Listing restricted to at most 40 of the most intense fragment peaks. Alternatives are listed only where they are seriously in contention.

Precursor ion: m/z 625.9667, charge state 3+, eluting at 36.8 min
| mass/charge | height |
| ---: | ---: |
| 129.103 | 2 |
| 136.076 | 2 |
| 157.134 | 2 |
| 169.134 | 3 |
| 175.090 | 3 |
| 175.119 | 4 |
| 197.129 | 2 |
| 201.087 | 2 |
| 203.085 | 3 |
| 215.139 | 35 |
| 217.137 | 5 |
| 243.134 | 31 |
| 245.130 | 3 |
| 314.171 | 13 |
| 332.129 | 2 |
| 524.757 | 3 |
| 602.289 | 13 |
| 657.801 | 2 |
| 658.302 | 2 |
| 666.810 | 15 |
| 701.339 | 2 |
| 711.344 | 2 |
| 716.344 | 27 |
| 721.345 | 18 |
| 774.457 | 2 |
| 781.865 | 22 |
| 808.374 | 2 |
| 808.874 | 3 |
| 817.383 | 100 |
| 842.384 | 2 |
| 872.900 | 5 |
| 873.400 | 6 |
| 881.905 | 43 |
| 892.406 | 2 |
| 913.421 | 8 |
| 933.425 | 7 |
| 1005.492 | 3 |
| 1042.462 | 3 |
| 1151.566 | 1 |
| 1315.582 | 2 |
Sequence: IEAMVENRPDWC(cam)ISR
Posterior probability: 99%
Theoretical neutral mass: 1874.8767 Da; Error: +0.8 ppm; Matched intensity: 89%; Backbone bonds with an ion: 9 of 14; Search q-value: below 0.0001; Precursor neutral mass: 1874.878 Da
Peak annotations: internal AM-CO 175.090, y1 175.119, internal EA 201.087, internal AM 203.085, a2 215.139, b2 243.134, b3 314.171, internal EAM 332.129, y9 2+ 602.289, y10-H2O 2+ 657.801, y10-NH3 2+ 658.302, y10 2+ 666.810, y11 2+ 716.344, y5 721.345, y12 2+ 781.865, y13-H2O 2+ 808.374, y13-NH3 2+ 808.874, y13 2+ 817.383, b14-H2O 2+ 842.384, y14-H2O 2+ 872.900, y14-NH3 2+ 873.400, y14 2+ 881.905, y7 933.425, y10-NH3 1315.582

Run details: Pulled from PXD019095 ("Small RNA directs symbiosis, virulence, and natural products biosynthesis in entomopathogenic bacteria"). The sample material stems from Photorhabdus laumondii. Proteins were digested with trypsin. Data acquired on Q Exactive.